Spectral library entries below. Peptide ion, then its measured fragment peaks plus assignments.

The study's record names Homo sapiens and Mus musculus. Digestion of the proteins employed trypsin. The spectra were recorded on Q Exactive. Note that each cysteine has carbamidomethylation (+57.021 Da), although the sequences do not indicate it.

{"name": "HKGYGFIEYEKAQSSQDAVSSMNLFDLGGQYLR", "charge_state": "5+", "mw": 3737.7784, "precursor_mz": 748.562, "ms2": [[266.161, 7.24, "b2"], [288.201, 6.76, "y2"], [388.215, 10.75], [451.264, 8.78, "y3"], [466.734, 9.11, "b8(2+)"], [579.326, 5.50, "y4"], [609.005, 7.03], [636.346, 29.49, "y5"], [644.790, 5.58], [656.974, 17.90, "b17(3+)"], [680.653, 13.04, "b18(3+)"], [690.334, 11.13, "b6"], [693.366, 100.00, "y6"], [712.351, 5.59, "b12(2+)"], [776.381, 11.61, "b13(2+)"], [776.879, 12.57, "b13(2+)+i"], [803.419, 9.86, "b7"], [806.452, 34.59, "y7"], [819.895, 6.28, "b14(2+)"], [820.397, 8.75, "b14(2+)+i"], [854.396, 6.58], [859.059, 13.40], [859.390, 24.69], [863.413, 9.31, "b15(2+)"], [891.418, 9.70], [908.420, 6.10], [910.802, 7.53], [921.477, 62.99, "y8"], [932.460, 7.75, "b8"], [984.956, 13.67, "b17(2+)"], [985.459, 18.23, "b17(2+)+i"], [1011.968, 5.69, "b18-NH3(2+)"], [1020.476, 34.55, "b18(2+)"], [1068.545, 46.90, "y9"], [1070.013, 19.26, "b19(2+)"], [1070.518, 29.25, "b19(2+)+i"], [1113.522, 6.33, "b20(2+)"], [1148.036, 6.95, "b21-H2O(2+)"], [1181.627, 6.64, "y10"], [1295.676, 6.31, "y11"]]}
How sure: high, 99%